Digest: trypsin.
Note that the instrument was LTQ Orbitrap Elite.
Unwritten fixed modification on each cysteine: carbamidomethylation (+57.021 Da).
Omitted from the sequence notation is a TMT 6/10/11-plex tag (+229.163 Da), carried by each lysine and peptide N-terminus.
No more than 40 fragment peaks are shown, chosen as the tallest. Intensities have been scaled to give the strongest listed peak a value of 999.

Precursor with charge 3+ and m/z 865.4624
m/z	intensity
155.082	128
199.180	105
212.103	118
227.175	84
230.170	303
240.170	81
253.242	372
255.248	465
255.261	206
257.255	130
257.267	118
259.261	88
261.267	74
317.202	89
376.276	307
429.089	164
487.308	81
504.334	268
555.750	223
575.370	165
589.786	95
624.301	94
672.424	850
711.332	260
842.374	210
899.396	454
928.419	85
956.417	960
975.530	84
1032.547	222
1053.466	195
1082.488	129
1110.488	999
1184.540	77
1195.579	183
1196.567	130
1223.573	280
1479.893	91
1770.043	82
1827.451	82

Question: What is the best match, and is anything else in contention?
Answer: SFCSMGGPGLIIIGSSEPAQK - firm

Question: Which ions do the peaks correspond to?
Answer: int(GP) 155.082; int(LI-CO) 199.180; int(GGP) 212.103; int(LI) 227.175; cleaved tag 230.170; b1+ 317.202; y1+ 376.276; y2-NH3+ 487.308; y2+ 504.334; y3+ 575.370; b3+ 624.301; y4+ 672.424; b4+ 711.332; b5+ 842.374; b6+ 899.396; a7+ 928.419; b7+ 956.417; y7+ 975.530; y8+ 1032.547; b8+ 1053.466; a9+ 1082.488; b9+ 1110.488; a10+ 1195.579; b10+ 1223.573

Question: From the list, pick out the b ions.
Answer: b1, b3, b4, b5, b6, b7, b8, b9 and b10.

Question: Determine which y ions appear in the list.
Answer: y1, y2, y3, y4, y7 and y8.